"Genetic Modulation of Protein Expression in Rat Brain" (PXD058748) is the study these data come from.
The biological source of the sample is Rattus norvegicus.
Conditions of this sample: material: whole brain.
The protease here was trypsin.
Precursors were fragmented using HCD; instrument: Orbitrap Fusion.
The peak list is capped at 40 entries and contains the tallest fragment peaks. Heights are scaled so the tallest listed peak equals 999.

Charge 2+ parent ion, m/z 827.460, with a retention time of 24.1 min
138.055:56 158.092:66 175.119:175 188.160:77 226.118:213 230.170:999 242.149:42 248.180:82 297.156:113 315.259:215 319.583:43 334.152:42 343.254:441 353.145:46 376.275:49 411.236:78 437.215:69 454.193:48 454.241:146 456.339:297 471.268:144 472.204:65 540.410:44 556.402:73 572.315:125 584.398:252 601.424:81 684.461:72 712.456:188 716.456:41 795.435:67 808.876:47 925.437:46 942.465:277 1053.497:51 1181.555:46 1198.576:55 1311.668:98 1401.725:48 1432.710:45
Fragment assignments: 175.119 y1 | 471.268 y4 | 572.315 y5 | 942.465 y9 | 1198.576 y11 | 1311.668 y12 | 343.254 b1 | 456.339 b2 | 584.398 b3 | 712.456 b4 | 158.092 y1-17 | 454.241 y4-17 | 925.437 y9-17 | 1053.497 y10-17 | 1181.555 y11-17 | 315.259 a1 | 556.402 a3 | 684.461 a4 | 226.118 internal-QP | 242.149 internal-LQ | 297.156 internal-PQA | 472.204 internal-PGSET | 230.170 cleaved tag
Candidates: {"(tmt)-LLQQPGSETPQAR": "99%"}
Chemical formula: C68[13C]4H121N20[15N]O23; Calculated monoisotopic mass: 1652.9049 Da; Intensity explained: 81%; Bond coverage: 7 of 12; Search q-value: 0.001; Source protein: Sterile alpha motif domain containing 10 (Samd10, F1M2I9); Residues: 228-240